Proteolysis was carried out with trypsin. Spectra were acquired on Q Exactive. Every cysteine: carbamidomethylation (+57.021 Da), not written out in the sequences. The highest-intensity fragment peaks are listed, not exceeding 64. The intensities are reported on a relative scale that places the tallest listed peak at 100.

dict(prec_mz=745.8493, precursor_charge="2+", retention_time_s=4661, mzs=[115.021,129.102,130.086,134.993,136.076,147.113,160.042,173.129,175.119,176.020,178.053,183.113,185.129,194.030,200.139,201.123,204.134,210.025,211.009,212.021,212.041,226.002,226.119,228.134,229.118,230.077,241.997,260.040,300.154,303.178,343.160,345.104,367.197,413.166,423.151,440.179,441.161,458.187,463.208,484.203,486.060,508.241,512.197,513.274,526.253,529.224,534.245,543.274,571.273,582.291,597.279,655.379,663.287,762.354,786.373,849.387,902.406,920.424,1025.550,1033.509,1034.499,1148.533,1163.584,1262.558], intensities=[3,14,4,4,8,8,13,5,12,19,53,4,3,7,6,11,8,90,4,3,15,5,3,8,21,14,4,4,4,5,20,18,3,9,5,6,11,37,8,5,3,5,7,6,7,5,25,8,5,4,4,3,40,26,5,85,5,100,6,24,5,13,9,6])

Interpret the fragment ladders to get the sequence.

The precursor m/z of 745.8493 at charge 2+ translates to a neutral mass of 1489.684 Da.

From a start of water plus a proton (19.018), the y ions read from the C-terminal end:
y1 175.119: +156.101 = R
y2 303.178: +128.059 = Q
y3 463.208: +160.030 = C(+57.02)
y4 534.245: +71.037 = A
y5 663.287: +129.042 = E
y6 762.354: +99.067 = V
y7 849.387: +87.033 = S
y8 920.424: +71.037 = A
y9 1033.509: +113.085 = L/I
y10 1148.533: +115.024 = D
Taking the last y ion from MH+ leaves 342.16 = an unread stretch

b series, read from the N-terminus, beginning at a proton (1.007):
b2 229.118: +228.111 = a gap that may be D + L/I, or E + V, or M + P (this step gives no order)
b3 343.160: +114.042 = N
b4 458.187: +115.027 = D
b5 571.273: +113.086 = L/I

These singly charged ions give only part of the sequence: (228.111 Da)NDLASVEACQR. L stands for leucine or isoleucine, which have the same mass.

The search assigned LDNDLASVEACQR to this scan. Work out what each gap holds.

228.111: LD, 228.111 by calculation
Peptide mass: 1489.683 Da (calculated).

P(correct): 0.99
Explained peaks: y1+ 175.119, internal LA 185.129, a2+ 201.123, b2+ 229.118, internal DN 230.077, internal DLA 300.154, y2+ 303.178, b3+ 343.160, internal DND 345.104, b4-H2O+ 440.179, b4-NH3+ 441.161, b4+ 458.187, y3+ 463.208, y4+ 534.245, a5+ 543.274, b5+ 571.273, y5+ 663.287, y6+ 762.354, y7+ 849.387, y8-H2O+ 902.406, y8+ 920.424, y9+ 1033.509, y10+ 1148.533